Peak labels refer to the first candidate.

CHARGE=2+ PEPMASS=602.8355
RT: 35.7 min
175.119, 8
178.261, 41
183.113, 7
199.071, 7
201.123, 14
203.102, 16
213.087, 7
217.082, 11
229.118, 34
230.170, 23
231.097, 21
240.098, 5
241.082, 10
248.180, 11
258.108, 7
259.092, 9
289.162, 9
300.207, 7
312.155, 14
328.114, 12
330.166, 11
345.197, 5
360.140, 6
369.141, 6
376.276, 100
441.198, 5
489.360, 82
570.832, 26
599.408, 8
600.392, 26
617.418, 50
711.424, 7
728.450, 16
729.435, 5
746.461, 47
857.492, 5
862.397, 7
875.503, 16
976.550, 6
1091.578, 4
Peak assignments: 376.276 = y1 +K(+229.16), 489.360 = y2 +L, 617.418 = y3 +Q, 746.461 = y4 +E, 875.503 = y5 +E, 976.550 = y6 +T, 1091.578 = y7 +D, 229.118 = b2 +LD, 330.166 = b3 +T, 599.408 = y3-H2O, 600.392 = y3-NH3, 728.450 = y4-H2O, 729.435 = y4-NH3, 857.492 = y5-H2O, 312.155 = b3-H2O, 441.198 = b4-H2O, 201.123 = a2, 199.071 = internal DT-H2O, 203.102 = internal TE-CO, 213.087 = internal TE-H2O, 217.082 = internal DT, 231.097 = internal TE, 240.098 = internal EQ-H2O, 241.082 = internal EE-H2O, 258.108 = internal EQ, 259.092 = internal EE, 360.140 = internal TEE, 230.170 = intact tag
Putative peptide: LDTEEQLK(+229.16)
Confidence: 0.99
Runners-up: none found
Modified residues: a TMT 6/10/11-plex tag on K8; Chemical formula: C49[13C]4H90N11[15N]O19; Cleavages seen: 7 of 7; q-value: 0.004; Neutral mass: 1203.656 Da

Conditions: Derived from Cricetulus griseus. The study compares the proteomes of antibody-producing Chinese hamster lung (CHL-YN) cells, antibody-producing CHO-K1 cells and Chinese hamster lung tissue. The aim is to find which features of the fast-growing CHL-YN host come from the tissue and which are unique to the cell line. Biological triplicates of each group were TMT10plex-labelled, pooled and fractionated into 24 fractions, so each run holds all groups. Sample conditions: tmt channels: CHO-K1-IgG cells, CHL-YN-IgG cells, lung tissue (triplicates); fraction: 23. Digestion enzyme: trypsin. For these measurements the instrument was Orbitrap Fusion Lumos and fragmentation was done by HCD.